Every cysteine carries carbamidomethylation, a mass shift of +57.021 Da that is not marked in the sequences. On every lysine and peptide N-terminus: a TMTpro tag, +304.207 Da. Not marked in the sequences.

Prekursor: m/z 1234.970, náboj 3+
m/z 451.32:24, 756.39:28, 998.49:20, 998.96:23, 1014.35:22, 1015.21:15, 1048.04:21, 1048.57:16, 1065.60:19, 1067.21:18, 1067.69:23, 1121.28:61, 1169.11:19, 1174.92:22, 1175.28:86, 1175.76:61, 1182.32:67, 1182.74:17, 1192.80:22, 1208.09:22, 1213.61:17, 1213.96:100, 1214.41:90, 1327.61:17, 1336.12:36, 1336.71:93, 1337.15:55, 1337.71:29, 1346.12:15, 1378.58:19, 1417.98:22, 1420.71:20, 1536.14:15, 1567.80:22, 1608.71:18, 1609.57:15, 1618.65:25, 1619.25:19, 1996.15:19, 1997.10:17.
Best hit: DGFQLSLGNALFTDLVVDVQDTFM[+15.9949]SAM[+15.9949]K
Assignment confidence: 90%
Could also be: none
Mods: oxidation on M24 and oxidation on M27
Formula: C152[13C]14H262N34[15N]4O52S2
Calculated monoisotopic mass: 3701.8818 Da
Share of listed intensity explained: 19%
Bond coverage: 8 of 27
Observed mass: 3701.888 Da
Residues whose order the peaks leave open: D1-L7, G8-L11, T13-V16, D18-T22, F23-M24, S25-M27
Fragment matches: 756.39 is y4+, 451.32 is y1+, 998.96 is b16++, 1567.80 is b12+, 1048.04 is b17++, 1420.71 is b11+, 1065.60 is b7+, 1996.15 is b16+, 1608.71 is y11+, 1327.61 is b22++, 1997.10 is b16+ iso1, 1609.57 is y11+ iso1

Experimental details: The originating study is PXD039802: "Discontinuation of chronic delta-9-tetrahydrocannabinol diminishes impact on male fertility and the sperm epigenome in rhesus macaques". Sample species: Macaca mulatta. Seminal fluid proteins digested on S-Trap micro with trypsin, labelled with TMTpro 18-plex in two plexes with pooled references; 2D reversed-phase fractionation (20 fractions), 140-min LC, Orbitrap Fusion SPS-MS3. Experimental condition: run type: fraction series; material: seminal fluid; mixed conditions: pre-THC, moderate THC, heavy THC and post-discontinuation samples plus pooled reference. Proteins were cut into peptides with trypsin. Acquisition instrument: Orbitrap Fusion. Fragment masses are of low resolution, good to about 0.5 m/z.